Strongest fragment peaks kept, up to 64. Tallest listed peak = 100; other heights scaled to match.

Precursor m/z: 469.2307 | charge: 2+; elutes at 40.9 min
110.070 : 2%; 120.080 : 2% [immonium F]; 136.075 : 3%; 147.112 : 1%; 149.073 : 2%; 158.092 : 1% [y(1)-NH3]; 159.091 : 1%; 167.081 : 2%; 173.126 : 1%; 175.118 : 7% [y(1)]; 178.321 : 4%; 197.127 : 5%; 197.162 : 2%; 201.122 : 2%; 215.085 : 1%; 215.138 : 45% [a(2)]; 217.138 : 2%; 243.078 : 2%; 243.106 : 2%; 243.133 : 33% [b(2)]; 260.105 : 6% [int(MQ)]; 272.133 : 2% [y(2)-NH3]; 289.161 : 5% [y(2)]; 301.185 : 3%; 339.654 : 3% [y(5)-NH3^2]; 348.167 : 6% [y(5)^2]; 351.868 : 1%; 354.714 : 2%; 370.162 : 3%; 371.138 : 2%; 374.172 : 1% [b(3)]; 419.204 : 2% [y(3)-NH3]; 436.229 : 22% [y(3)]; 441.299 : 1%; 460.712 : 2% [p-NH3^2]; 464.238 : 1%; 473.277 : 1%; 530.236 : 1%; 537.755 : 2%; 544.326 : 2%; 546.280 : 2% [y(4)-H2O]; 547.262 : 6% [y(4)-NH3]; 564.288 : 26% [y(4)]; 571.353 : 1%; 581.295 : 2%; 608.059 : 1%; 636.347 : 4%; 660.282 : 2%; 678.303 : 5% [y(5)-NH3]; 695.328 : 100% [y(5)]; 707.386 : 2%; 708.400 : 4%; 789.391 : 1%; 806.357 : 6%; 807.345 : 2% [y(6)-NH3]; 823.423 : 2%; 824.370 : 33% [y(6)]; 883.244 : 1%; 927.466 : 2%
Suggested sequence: LQ[Deamidated]MQFNR
Est. probability: 0.99
PTMs: deamidation on Q2 | Chemical formula: C40H64N12O12S | Precursor mass error: -2.0 ppm | Intensity explained: 79% | Bonds covered: 6 of 6 | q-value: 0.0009 | Neutral mass: 936.447 Da

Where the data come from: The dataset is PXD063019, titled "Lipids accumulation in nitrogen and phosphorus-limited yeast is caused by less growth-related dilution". The study's record names Yarrowia lipolytica and Rhodotorula toruloides. Digestion of the proteins employed trypsin. The fragments were produced by HCD.